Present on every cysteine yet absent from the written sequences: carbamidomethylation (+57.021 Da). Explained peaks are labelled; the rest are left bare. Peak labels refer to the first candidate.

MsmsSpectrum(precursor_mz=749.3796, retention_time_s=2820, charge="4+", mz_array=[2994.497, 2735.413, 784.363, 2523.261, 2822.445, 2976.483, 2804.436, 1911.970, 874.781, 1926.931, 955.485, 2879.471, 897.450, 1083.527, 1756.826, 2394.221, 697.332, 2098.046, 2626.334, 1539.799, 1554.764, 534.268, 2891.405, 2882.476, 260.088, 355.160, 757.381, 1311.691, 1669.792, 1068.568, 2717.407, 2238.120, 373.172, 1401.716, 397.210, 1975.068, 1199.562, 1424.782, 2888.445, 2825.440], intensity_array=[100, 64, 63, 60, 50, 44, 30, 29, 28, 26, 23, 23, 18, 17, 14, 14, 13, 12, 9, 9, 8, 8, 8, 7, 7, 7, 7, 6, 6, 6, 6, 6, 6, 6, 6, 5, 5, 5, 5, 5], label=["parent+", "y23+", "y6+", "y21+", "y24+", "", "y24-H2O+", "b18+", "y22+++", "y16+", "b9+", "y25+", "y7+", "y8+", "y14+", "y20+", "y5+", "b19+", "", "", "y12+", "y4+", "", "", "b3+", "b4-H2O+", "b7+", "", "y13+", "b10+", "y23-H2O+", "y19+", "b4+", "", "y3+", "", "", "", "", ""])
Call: DGSLVERPTIGLSDKDIDWLSYHYSK
Reliability: 0.99
Chemical formula: C134H204N34O44 | Theoretical neutral mass: 2993.4771 Da | Precursor error: +4.1 ppm | Cleavages seen: 18 of 25 | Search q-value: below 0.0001 | Observed mass: 2993.489 Da | Order taken from the database: P8-T9, G11-L12, K15-D18, Y24-K26

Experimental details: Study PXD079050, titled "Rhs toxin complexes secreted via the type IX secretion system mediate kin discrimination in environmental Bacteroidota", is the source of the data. Species sampled: Chryseobacterium nematophagum. The sample: material: culture supernatant (secreted proteins); genotype: wild type; time: overnight culture; extract: TCA precipitation. The digest was prepared with trypsin. The instrument in this experiment was timsTOF HT.